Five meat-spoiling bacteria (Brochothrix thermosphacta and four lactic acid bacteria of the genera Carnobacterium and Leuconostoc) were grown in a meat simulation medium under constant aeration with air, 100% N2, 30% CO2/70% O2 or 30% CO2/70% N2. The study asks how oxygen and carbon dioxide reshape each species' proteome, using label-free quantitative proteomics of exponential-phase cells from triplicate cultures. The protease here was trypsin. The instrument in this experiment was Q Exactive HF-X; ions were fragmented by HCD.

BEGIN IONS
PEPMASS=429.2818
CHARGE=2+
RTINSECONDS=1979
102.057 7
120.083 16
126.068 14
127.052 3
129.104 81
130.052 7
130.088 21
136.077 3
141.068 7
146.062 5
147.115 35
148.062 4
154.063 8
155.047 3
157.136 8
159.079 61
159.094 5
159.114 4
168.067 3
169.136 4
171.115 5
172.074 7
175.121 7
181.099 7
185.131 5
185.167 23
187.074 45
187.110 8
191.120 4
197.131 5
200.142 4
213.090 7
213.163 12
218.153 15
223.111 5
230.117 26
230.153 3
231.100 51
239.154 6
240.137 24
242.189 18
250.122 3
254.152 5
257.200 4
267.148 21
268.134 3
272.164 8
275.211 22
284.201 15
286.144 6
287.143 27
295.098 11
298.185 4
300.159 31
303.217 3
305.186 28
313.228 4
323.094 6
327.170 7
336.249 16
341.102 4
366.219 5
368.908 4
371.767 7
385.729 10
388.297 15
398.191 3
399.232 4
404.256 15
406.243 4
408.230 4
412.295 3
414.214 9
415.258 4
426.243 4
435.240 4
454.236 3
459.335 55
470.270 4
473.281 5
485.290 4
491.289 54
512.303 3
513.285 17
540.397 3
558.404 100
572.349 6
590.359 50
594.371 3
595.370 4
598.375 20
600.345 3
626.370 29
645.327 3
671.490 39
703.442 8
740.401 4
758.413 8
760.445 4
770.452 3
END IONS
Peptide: DAIVALKK, probability 99%
Molecular formula: C39H72N10O11; Calculated mass: 856.5382 Da; Cleavages seen: 7 of 7
Peak assignments: 129.104 [y1-H2O+] | 130.088 [y1-NH3+] | 147.115 [y1+] | 159.079 [a2+] | 187.074 [b2+] | 257.200 [y2-H2O+] | 272.164 [a3+] | 275.211 [y2+] | 284.201 [internal-AIV] | 300.159 [b3+] | 313.228 [internal-ALK] | 336.249 [y6++] | 371.767 [y7++] | 388.297 [y3+] | 399.232 [b4+] | 412.295 [internal-VALK] | 459.335 [y4+] | 470.270 [b5+] | 558.404 [y5+] | 671.490 [y6+]